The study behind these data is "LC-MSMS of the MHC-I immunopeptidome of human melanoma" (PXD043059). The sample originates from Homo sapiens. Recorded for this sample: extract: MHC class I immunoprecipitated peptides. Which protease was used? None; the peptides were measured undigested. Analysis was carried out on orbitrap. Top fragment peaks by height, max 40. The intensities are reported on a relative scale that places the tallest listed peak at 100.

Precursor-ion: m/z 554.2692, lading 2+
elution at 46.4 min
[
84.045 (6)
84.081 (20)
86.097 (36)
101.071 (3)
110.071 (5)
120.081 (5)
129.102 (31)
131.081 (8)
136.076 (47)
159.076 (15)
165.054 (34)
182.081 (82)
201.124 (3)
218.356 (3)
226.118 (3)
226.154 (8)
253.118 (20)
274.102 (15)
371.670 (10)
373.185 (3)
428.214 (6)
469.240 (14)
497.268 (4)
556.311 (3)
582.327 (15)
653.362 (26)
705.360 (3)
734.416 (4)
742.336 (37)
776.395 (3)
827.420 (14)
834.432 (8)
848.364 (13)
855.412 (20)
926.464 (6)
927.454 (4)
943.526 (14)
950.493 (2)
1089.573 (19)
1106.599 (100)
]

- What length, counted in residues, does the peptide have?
  Number of residues: 10.

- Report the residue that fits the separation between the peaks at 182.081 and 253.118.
  Measured gap 71.037 versus residue mass 71.037: a match to alanine (A).

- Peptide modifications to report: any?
  No modifications to list.

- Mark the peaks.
  y1 +Y = 182.081, y2 +A = 253.118, y7 = 834.432, b2 +TG = 159.076, b3 +D = 274.102, b7 = 742.336, b7(2+) = 371.670, b8 +L = 855.412, b8(2+) = 428.214, b9 +A = 926.464, a2 = 131.081, a8 = 827.420, int(PK) = 226.154, int(DPKQ) = 469.240, int(PKQDL) = 582.327, int(PKQDLA) = 653.362, imm Q-NH3 = 84.045, imm K-NH3 = 84.081, imm L/I = 86.097, imm Q = 101.071, imm Y = 136.076

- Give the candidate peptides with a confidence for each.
  * TGDPKQDLAY	98%

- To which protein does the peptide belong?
  Eukaryotic translation initiation factor 3 subunit L (EIF3L, Q9Y262), residues 27 to 36.